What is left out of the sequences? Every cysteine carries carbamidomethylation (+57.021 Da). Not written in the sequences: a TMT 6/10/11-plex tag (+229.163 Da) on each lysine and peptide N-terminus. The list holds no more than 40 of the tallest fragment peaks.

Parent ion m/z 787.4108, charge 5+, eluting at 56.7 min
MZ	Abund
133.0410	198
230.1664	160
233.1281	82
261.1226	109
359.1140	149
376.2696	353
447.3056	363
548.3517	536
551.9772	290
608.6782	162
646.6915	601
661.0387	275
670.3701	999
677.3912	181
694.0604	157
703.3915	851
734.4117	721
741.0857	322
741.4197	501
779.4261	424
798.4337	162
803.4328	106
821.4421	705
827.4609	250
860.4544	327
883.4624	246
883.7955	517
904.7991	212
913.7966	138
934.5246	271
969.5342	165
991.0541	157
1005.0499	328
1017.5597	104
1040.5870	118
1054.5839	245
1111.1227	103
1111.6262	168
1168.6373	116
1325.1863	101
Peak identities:
133.0410	imm C(cam)
230.1664	tag ion
233.1281	int IM[+15.9949]-CO
261.1226	int IM[+15.9949]
359.1140	int DGAD
376.2696	y1
447.3056	y2
548.3517	y3
551.9772	b11+++
608.6782	b13+++
646.6915	b14+++
670.3701	b15+++
677.3912	y4
703.3915	b16+++
734.4117	y5
741.0857	b17+++
741.4197	b17+++ isotope
779.4261	b18+++
798.4337	b19+++
803.4328	y6-H2O
821.4421	y6
827.4609	b11++
860.4544	b21+++
913.7966	b22+++
934.5246	y7
969.5342	b14++
1005.0499	b15++
1017.5597	y8-CH4SO
1054.5839	b16++
1111.1227	b17++
1111.6262	b17++ isotope
1168.6373	b18++
Shortlist:
  KPRPTRAEGSDVANAVLDGADCIM[+15.9949]LSGETAK [high, 99%]
Modifications: oxidation on M24 | Formula: C157[13C]12H285N44[15N]3O55S2 | Theoretical neutral mass: 3932.0704 Da | Explained intensity: 85% | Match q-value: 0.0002 | Species: Mus musculus | Measured neutral mass: 3932.018 Da | Residues the ladder does not order: K1-D11, V12-A13, A20-D21, I23-M24

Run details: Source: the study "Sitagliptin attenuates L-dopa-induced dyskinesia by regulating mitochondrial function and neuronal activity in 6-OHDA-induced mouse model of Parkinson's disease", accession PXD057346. The origin of the sample is Mus musculus. Sample details: run type: fraction series; material: striatum; mixed conditions: vehicle + L-dopa and sitagliptin + L-dopa; fraction: fraction 03. The peptides come from proteins digested with trypsin. Setup: Orbitrap Exploris 240, HCD.